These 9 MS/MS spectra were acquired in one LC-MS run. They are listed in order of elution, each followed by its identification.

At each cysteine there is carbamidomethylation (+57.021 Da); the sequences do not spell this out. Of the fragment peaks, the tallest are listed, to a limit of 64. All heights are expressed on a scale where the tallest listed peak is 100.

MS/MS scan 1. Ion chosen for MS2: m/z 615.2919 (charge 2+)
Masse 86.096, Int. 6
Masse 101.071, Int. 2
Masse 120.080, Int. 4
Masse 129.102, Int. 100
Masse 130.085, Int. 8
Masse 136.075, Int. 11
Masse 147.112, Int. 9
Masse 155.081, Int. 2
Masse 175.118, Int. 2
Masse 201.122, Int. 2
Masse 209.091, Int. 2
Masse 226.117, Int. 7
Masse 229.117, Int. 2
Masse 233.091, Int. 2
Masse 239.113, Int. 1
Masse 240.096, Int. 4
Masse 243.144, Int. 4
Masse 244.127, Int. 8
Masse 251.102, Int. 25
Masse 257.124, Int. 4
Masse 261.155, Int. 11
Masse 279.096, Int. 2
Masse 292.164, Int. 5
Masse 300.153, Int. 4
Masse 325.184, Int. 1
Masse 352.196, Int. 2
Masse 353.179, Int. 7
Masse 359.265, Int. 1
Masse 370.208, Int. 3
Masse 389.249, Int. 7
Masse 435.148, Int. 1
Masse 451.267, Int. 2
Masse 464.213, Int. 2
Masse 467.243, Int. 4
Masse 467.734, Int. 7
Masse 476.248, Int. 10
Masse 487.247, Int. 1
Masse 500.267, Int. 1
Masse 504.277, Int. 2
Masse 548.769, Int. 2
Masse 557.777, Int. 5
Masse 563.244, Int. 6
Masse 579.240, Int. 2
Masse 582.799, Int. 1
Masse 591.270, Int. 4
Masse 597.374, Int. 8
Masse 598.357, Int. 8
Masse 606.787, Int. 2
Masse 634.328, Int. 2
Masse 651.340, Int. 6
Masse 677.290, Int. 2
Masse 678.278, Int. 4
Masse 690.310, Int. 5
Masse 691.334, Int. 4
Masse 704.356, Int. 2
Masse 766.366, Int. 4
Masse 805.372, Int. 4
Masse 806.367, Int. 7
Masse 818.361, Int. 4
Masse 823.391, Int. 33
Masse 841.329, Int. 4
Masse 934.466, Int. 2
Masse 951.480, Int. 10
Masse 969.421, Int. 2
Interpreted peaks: y1 +K at 147.112, y2 +N at 261.155, y3 +K at 389.249, y4 +D at 504.277, y5 +F at 651.340, y6 +D at 766.366, y7 +G at 823.391, y8 +K at 951.480, y8 2+ at 476.248, y9 2+ +Y at 557.777, b2 +DY at 279.096, b4 +KG at 464.213, b5 +D at 579.240, b7 +FD at 841.329, b8 +K at 969.421, y1-H2O at 129.102, y1-NH3 at 130.085, y2-H2O at 243.144, y2-NH3 at 244.127, y4-NH3 at 487.247, y5-NH3 at 634.328, y7-H2O at 805.372, y7-NH3 at 806.367, y8-NH3 at 934.466, y8-H2O 2+ at 467.243, y8-NH3 2+ at 467.734, y9-H2O 2+ at 548.769, a2 at 251.102, prec-NH3 2+ at 606.787, int YK at 292.164, int GDFD at 435.148, immonium F at 120.080, immonium Y at 136.075
Match: DYKGDFDKNK, probability 99%
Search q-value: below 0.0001
Protein: Isocitrate dehydrogenase [NADP] (MEDL_67662, A0A8S3VHW6)

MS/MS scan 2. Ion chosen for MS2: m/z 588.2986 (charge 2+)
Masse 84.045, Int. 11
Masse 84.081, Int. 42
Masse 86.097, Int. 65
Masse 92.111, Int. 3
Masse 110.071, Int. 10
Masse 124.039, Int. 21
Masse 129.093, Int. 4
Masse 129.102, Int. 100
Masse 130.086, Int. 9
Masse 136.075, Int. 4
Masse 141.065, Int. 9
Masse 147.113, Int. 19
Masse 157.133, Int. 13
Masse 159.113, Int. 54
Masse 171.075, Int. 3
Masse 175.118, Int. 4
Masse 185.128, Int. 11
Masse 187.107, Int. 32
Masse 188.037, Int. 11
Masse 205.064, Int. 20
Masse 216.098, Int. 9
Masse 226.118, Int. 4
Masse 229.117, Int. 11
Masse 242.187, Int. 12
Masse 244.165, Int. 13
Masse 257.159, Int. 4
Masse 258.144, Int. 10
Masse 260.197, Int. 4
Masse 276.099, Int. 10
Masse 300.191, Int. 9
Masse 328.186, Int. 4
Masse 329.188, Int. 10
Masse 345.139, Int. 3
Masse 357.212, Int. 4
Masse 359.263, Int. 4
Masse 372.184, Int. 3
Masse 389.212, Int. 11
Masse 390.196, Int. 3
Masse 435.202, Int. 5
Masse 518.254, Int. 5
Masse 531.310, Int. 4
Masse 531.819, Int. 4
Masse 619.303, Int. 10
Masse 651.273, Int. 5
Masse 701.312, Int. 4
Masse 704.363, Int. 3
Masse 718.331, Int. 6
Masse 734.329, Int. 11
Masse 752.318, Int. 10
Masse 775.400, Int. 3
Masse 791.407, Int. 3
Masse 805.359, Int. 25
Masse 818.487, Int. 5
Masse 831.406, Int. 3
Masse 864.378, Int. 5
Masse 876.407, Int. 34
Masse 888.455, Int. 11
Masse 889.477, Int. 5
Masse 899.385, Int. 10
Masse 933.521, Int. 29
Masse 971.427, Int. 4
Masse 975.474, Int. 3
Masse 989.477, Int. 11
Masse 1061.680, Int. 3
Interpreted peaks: y1 +K at 147.113, y3 +NQ at 389.212, y4 +E at 518.254, y5 +T at 619.303, y6 +D at 734.329, y7 +A at 805.359, y8 +A at 876.407, y9 +I at 989.477, b2 +SV at 187.107, b3 +I at 300.191, y1-H2O at 129.102, y1-NH3 at 130.086, y2-H2O at 257.159, y2-NH3 at 258.144, y3-NH3 at 372.184, a2 at 159.113, int TEN at 345.139, immonium E-H2O at 84.045, immonium K-NH3 at 84.081, immonium L/I at 86.097
Match: SVIAADTENQK, probability 99%
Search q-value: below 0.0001
Protein: CRY (MEDL_15451, A0A8S3QWM9)
Looks chimeric with: GM(ox)AFTTDCQK (2+, m/z 587.75): b2 at 205.064, b3 at 276.099, y3 at 435.202, y5 at 651.273, y6 at 752.318, y7 at 899.385

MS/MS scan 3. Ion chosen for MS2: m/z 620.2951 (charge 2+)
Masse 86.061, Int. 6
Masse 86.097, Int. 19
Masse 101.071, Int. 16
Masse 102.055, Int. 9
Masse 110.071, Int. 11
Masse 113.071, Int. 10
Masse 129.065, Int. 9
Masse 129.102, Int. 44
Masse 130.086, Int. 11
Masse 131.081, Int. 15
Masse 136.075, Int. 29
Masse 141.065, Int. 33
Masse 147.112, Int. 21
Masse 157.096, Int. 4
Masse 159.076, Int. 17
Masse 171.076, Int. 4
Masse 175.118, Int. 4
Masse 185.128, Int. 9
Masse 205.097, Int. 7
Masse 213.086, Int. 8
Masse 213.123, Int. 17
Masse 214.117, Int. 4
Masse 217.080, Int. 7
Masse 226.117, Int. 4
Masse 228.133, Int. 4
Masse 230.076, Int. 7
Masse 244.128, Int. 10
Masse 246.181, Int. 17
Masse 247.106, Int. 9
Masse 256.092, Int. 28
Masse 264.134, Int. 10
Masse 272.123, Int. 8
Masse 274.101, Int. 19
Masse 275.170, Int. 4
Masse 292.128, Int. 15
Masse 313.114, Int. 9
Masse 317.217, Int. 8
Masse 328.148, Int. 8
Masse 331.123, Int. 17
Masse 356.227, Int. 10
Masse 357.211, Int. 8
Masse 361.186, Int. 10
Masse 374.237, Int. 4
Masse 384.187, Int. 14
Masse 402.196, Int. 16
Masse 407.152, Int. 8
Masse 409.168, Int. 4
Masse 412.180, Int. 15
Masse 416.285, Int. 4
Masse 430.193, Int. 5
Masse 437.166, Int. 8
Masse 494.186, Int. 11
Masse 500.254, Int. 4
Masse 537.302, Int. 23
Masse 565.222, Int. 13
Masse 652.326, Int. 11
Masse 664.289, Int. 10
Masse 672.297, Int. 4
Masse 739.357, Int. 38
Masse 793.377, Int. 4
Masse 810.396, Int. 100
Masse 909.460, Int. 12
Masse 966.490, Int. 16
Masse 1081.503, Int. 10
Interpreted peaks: y1 +K at 147.112, y2 +V at 246.181, y3 +Q at 374.237, y4 +Y at 537.302, y5 +D at 652.326, y6 +S at 739.357, y7 +A at 810.396, y8 +V at 909.460, y9 +G at 966.490, y10 +D at 1081.503, b2 +GT at 159.076, b3 +D at 274.101, b4 +G at 331.123, b5 +V at 430.193, y1-H2O at 129.102, y1-NH3 at 130.086, y3-H2O at 356.227, y3-NH3 at 357.211, y7-NH3 at 793.377, b2-H2O at 141.065, b3-H2O at 256.092, b4-H2O at 313.114, b5-H2O at 412.180, a2 at 131.081, a5 at 402.196, int GV at 157.096, int TD at 217.080, int QV at 228.133, int YQ-CO at 264.134, int DGV at 272.123, int YQ at 292.128, int DYQ at 407.152, int ASDY at 437.166, int SDYQ at 494.186, immonium Q at 101.071, immonium Y at 136.075
Match: GTDGVASDYQVK, probability 99%
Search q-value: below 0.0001
Protein: Dynactin subunit 1 (MEDL_2336, A0A8S3PUC1)

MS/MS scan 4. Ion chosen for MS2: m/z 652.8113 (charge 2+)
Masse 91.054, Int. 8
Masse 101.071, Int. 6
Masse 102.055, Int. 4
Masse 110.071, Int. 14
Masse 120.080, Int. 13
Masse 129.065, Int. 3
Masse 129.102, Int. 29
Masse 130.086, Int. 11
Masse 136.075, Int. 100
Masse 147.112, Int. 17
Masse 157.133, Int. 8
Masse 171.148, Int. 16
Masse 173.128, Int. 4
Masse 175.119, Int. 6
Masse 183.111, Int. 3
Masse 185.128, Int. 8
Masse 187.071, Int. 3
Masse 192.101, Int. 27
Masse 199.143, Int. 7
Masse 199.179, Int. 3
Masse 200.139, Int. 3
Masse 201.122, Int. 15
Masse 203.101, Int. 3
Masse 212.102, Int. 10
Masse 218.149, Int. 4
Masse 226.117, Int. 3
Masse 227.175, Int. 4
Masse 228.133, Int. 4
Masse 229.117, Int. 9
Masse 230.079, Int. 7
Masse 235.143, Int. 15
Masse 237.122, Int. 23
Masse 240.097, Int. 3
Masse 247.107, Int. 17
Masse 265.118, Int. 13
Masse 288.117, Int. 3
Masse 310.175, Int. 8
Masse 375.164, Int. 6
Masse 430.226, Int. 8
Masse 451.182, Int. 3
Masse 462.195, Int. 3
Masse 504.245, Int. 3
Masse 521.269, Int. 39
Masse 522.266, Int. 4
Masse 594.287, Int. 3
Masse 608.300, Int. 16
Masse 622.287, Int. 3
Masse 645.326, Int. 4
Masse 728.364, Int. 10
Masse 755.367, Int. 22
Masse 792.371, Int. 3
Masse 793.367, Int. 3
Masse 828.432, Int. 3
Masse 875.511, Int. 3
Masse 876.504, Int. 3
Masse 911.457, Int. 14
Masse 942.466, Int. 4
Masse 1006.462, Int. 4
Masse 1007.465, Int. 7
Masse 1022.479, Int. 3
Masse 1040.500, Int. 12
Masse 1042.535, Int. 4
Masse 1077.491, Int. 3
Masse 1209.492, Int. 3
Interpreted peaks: y1 +K at 147.112, y2 +Y at 310.175, y4 +PN at 521.269, y5 +S at 608.300, y6 +F at 755.367, y8 +GV at 911.457, y9 +E at 1040.500, b2 +YT at 265.118, b4 +EG at 451.182, y1-H2O at 129.102, y1-NH3 at 130.086, y4-NH3 at 504.245, b2-H2O at 247.107, a2 at 237.122, int EG at 187.071, int PN at 212.102, int TEG at 288.117, int PNY at 375.164, int SPNY at 462.195, immonium E at 102.055, immonium F at 120.080, immonium Y at 136.075
Match: YTEGVFSPNYK, probability 99%
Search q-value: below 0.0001
Protein: Ras-related protein Rab (MEDL_841, A0A8S3PUJ6)

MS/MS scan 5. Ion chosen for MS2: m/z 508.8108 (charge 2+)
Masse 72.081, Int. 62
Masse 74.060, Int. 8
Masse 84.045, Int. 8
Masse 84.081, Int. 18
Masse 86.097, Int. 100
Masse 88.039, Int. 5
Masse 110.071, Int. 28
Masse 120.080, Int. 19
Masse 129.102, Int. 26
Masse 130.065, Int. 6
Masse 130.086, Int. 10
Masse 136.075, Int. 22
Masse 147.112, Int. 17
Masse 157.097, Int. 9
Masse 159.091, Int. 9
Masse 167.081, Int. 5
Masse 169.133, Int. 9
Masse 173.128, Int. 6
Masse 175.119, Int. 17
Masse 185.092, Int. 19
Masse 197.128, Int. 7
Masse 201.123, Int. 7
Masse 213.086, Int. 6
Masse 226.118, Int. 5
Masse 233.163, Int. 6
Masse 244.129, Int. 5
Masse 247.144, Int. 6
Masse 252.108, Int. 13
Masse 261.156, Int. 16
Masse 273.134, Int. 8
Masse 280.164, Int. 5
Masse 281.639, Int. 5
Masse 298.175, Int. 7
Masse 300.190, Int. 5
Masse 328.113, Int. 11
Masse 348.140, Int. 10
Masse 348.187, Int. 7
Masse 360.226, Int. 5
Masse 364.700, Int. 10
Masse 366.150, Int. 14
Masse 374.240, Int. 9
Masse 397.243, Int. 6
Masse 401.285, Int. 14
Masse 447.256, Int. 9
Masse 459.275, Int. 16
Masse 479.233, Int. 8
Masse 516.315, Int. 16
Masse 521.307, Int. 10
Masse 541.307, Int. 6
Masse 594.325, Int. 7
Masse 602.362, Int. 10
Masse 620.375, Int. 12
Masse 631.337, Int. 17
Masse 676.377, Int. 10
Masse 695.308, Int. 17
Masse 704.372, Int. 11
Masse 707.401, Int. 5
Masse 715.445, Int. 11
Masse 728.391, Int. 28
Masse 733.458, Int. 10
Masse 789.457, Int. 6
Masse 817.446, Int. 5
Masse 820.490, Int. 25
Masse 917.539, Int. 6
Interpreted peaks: y1 +K at 147.112, y2 +N at 261.156, y3 +L at 374.240, y4 +F at 521.307, y5 +V at 620.375, y6 +I at 733.458, y7 +S at 820.490, y8 +P at 917.539, y8 2+ at 459.275, b2 +VP at 197.128, b4 +SI at 397.243, y1-H2O at 129.102, y1-NH3 at 130.086, y2-NH3 at 244.129, a2 at 169.133, int PS-CO at 157.097, int PS-H2O at 167.081, int SI-CO at 173.128, int PS at 185.092, int SI at 201.123, int VF at 247.144, int PSI-H2O at 280.164, int PSI at 298.175, int SIV at 300.190, int IVF at 360.226, int SIVF at 447.256, immonium V at 72.081, immonium K-NH3 at 84.081, immonium L/I at 86.097, immonium F at 120.080
Match: VPSIVFLNK, probability 99%
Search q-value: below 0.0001
Protein: FusA (MEDL_41049, A0A8S3T2H5)

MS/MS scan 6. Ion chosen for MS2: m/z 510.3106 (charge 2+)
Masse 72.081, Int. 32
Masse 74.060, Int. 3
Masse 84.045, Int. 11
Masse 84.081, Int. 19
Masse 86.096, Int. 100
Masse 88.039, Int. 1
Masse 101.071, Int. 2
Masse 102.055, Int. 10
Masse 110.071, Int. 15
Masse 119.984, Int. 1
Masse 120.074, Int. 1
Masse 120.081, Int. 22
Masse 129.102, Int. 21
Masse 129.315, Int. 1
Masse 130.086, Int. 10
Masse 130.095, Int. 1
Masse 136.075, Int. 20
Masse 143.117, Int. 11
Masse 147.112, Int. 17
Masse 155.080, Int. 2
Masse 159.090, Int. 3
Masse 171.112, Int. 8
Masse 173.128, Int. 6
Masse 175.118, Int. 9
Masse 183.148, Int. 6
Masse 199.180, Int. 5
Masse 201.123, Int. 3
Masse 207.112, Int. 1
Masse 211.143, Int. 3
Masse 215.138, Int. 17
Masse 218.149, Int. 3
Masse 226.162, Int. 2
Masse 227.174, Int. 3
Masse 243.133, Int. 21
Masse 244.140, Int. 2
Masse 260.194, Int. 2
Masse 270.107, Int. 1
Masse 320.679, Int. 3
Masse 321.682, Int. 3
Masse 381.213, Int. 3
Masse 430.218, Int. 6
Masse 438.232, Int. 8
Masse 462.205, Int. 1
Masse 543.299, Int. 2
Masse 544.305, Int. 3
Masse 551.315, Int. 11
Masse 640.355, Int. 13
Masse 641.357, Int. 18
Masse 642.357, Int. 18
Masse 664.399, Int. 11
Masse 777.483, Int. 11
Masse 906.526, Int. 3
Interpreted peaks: y1 +K at 147.112, y2 +A at 218.149, y3 +Y at 381.213, y4 +G at 438.232, y5 +L at 551.315, y6 +L at 664.399, y7 +I at 777.483, y8 +E at 906.526, b2 +IE at 243.133, y1-H2O at 129.102, y1-NH3 at 130.086, y2-NH3 at 201.123, a2 at 215.138, int LG-CO at 143.117, int LG at 171.112, int IL-CO at 199.180, int IL at 227.174, immonium E-H2O at 84.045, immonium K-NH3 at 84.081, immonium L/I at 86.096, immonium E at 102.055, immonium Y at 136.075
Match: IEILLGYAK, probability 99%
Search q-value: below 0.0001
Protein: E2.1.1.104 (MEDL_60629, A0A8S3UTP6)

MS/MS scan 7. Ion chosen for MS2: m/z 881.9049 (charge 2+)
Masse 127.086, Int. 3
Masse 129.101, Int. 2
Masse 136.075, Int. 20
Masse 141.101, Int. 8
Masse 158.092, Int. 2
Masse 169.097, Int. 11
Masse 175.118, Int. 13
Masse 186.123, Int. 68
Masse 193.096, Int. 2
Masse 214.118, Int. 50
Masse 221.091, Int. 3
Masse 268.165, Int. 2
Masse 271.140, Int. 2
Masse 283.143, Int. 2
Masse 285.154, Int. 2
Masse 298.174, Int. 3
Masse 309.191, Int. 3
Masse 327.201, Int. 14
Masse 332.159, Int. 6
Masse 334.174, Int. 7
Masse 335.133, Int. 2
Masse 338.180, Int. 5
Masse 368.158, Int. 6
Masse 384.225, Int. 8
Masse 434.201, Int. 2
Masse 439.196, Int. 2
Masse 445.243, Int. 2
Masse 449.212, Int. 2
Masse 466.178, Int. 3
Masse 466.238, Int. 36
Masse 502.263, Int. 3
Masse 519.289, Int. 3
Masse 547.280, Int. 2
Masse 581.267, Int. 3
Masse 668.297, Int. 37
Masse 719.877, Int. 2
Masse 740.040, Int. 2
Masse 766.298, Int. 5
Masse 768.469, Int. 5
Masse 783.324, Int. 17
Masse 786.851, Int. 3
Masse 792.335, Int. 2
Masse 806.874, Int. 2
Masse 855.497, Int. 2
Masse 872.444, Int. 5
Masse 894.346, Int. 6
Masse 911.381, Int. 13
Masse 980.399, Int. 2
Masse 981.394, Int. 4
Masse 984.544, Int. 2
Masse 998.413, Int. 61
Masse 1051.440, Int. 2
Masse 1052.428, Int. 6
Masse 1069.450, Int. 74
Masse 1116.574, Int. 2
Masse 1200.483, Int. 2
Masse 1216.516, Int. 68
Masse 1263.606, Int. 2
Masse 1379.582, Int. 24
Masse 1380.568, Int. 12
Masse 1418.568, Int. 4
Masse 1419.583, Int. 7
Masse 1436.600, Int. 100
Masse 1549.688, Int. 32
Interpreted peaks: y1 +R at 175.118, y2 +Y at 338.180, y3 +Q at 466.238, y4 +D at 581.267, y5 +S at 668.297, y6 +D at 783.324, y7 +Q at 911.381, y8 +S at 998.413, y9 +A at 1069.450, y10 +F at 1216.516, y11 +Y at 1379.582, y12 +G at 1436.600, y13 +I at 1549.688, b2 +NV at 214.118, b3 +I at 327.201, b4 +G at 384.225, b5 +Y at 547.280, y1-NH3 at 158.092, y3-NH3 at 449.212, y6-NH3 at 766.298, y7-NH3 at 894.346, y8-H2O at 980.399, y8-NH3 at 981.394, y9-H2O at 1051.440, y9-NH3 at 1052.428, y12-NH3 at 1419.583, b3-H2O at 309.191, a2 at 186.123, a5 at 519.289, int GY-CO at 193.096, int GY at 221.091, int IGY at 334.174, int GYF at 368.158, int FASQ at 434.201, int GYFA at 439.196, immonium Y at 136.075
Match: NVIGYFASQDSDQYR, probability 99%
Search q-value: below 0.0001
Protein: Thioredoxin domain-containing protein (MEDL_37520, A0A8S3T177)

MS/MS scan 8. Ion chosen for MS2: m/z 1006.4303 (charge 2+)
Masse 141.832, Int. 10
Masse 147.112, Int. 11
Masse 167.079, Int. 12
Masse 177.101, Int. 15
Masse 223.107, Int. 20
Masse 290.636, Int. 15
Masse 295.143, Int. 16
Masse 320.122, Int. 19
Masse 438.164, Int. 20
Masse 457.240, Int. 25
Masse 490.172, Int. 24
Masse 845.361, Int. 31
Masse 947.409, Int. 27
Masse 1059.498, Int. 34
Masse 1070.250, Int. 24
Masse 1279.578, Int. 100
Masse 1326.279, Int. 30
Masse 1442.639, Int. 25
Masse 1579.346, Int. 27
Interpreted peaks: y1 +K at 147.112, y3 +YF at 457.240, y7 at 845.361, y9 +LT at 1059.498, y11 +GY at 1279.578, y12 +Y at 1442.639, b3 +GFD at 320.122, a2 at 177.101
Match: GFDSYYGYLTGSEDYFK, probability 90%
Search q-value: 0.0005
Protein: ARSB (MEDL_20038, A0A8S3RC58)

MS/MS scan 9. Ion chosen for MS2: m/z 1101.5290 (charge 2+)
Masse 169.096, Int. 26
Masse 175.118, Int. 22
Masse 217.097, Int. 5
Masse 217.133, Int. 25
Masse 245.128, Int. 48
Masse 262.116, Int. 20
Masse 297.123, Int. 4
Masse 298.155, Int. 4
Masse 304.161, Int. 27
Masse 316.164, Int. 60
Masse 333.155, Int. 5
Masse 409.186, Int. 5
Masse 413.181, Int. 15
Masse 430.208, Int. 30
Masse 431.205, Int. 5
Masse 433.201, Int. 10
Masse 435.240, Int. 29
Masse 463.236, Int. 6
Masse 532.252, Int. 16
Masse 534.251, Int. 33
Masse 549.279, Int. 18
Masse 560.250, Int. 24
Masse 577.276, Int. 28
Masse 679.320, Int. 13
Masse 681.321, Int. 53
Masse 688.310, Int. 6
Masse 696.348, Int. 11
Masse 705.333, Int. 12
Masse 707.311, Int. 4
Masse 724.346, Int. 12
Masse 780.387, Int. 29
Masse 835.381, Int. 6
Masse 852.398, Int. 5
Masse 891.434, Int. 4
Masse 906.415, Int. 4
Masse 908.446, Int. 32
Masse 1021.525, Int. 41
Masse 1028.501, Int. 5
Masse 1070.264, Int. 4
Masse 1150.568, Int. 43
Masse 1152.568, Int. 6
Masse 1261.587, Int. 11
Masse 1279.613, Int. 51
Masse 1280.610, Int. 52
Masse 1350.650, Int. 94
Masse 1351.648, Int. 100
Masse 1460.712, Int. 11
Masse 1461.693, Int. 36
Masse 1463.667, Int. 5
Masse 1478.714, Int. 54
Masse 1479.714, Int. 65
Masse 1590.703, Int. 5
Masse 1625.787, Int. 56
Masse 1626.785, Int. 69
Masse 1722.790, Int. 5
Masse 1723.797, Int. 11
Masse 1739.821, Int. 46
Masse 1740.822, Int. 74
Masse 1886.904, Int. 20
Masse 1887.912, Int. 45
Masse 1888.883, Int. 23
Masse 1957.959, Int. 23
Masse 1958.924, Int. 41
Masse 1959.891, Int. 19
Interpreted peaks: y1 +R at 175.118, y2 +E at 304.161, y3 +E at 433.201, y4 +T at 534.251, y5 +F at 681.321, y6 +V at 780.387, y7 +Q at 908.446, y8 +L at 1021.525, y9 +E at 1150.568, y10 +E at 1279.613, y11 +A at 1350.650, y12 +Q at 1478.714, y13 +F at 1625.787, y14 +N at 1739.821, y15 +F at 1886.904, b2 +FP at 245.128, b3 +A at 316.164, b4 +F at 463.236, b5 +N at 577.276, b6 +F at 724.346, b7 +Q at 852.398, y12-H2O at 1460.712, y12-NH3 at 1461.693, y14-NH3 at 1722.790, b3-H2O at 298.155, b5-NH3 at 560.250, b6-NH3 at 707.311, b7-NH3 at 835.381, b8-NH3 at 906.415, a2 at 217.133, a4 at 435.240, a5 at 549.279, a6 at 696.348, int PA at 169.096, int FN at 262.116, int AFN at 333.155, int FNF at 409.186, int PAFN at 430.208, int PAFNFQ at 705.333, y10 isotope at 1280.610, y11 isotope at 1351.648, y12 isotope at 1479.714, y13 isotope at 1626.785, y14 isotope at 1740.822
Match: FPAFNFQAEELQVFTEER, probability 99%
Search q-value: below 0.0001
Protein: ATPeF0F6 (MEDL_19909, A0A8S3R897)

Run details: The sample was sourced from Mytilus edulis. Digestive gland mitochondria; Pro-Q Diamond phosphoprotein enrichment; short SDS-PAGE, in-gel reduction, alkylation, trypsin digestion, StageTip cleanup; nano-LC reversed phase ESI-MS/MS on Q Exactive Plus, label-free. Conditions of this sample: material: digestive gland mitochondria; extract: phosphoprotein enrichment; treatment: normoxic control. Digestion enzyme: trypsin.